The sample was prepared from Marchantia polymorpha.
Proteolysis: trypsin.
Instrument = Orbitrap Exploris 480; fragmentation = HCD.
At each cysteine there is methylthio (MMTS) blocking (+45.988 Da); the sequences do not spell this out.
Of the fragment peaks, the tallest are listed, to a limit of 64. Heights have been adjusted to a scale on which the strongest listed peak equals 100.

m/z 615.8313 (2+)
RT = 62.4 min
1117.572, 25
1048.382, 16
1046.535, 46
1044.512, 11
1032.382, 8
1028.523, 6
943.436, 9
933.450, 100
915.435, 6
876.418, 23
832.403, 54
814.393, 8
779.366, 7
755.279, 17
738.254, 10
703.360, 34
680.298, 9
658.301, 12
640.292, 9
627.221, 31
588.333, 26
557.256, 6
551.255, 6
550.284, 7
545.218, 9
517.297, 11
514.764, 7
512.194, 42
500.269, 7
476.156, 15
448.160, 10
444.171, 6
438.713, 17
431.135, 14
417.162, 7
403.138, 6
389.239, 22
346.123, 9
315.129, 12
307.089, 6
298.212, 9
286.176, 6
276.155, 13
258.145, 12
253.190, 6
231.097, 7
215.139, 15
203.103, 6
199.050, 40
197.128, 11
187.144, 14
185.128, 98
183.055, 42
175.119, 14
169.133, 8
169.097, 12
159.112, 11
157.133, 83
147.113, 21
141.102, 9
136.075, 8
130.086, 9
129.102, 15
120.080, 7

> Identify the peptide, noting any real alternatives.
LALTEDAQLEK
Certainty: 0.99
Runners-up: none

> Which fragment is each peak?
147.113,y1
276.155,y2
389.239,y3
517.297,y4
588.333,y5
703.360,y6
832.403,y7
933.450,y8
1046.535,y9
1117.572,y10
185.128,b2
298.212,b3
129.102,y1-H2O
130.086,y1-NH3
258.145,y2-H2O
500.269,y4-NH3
814.393,y7-H2O
915.435,y8-H2O
1028.523,y9-H2O
514.764,y9-H2O++
550.284,y10-H2O++
157.133,a2
187.144,internal LT-CO
197.128,internal LT-H2O
203.103,internal TE-CO
215.139,internal LT
231.097,internal TE
286.176,internal ALT
315.129,internal DAQ
346.123,internal TED
417.162,internal TEDA
444.171,internal EDAQ
Likely interfering peptide: SVPAPVEGFGDR (2+, m/z 615.81): y1 175.119, y5 551.255, y6 680.298, y7 779.366, y8 876.418, y10 1044.512